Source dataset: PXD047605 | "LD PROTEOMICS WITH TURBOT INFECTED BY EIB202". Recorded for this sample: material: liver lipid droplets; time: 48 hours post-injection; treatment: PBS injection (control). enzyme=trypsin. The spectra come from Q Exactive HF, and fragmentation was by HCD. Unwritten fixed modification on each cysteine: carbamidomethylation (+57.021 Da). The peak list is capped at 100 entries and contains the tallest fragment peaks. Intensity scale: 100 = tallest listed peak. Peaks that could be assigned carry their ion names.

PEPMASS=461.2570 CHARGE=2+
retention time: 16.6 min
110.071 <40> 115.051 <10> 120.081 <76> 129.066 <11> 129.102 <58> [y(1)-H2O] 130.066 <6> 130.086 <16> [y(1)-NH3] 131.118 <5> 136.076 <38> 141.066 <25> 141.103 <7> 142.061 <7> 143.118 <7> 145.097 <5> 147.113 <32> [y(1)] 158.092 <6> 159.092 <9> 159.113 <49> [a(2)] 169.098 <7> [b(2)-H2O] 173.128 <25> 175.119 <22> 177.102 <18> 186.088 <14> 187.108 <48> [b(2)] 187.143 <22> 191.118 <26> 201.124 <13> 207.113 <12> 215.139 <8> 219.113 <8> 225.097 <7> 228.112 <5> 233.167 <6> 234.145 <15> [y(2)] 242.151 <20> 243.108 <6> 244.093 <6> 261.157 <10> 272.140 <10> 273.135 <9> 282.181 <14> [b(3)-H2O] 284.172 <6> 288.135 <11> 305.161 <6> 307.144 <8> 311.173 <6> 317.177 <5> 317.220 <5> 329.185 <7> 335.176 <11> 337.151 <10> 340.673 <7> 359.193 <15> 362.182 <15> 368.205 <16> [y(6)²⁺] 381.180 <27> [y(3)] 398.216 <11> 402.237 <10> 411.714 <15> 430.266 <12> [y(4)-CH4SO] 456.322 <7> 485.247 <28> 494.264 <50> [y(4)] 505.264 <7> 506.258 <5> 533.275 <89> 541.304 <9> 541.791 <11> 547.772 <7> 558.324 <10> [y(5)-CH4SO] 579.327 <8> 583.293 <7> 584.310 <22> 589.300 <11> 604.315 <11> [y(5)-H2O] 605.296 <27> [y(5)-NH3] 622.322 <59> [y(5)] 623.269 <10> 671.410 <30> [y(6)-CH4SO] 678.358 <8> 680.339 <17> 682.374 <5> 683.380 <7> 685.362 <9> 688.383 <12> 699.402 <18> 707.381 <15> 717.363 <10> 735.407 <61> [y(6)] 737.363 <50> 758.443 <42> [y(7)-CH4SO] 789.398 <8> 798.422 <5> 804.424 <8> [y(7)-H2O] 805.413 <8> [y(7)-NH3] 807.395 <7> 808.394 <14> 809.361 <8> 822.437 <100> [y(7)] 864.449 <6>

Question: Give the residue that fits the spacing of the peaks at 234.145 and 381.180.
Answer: Measured gap 147.035 versus residue mass 147.035: a match to methionine (M) with oxidation.

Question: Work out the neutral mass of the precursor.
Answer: 920.499 Da, calculated as (m/z − 1.00728) × 2.

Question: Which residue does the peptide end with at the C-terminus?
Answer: Lysine, K.

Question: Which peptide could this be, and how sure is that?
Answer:
- VSLQIM[Oxidation]SK (confident, 99%)

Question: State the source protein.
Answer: Activated leukocyte cell adhesion molecule a (LOC118300154, A0A8D2ZPE3), residues 317 to 324 (other genes whose proteins hold it: 1).

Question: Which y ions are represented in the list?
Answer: y1, y2, y3, y4, y5, y6 and y7.

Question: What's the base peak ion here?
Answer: That peak, m/z 822.437, is y(7): the last 7 residues (SLQIMSK), charge 1+.

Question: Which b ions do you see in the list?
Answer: b2.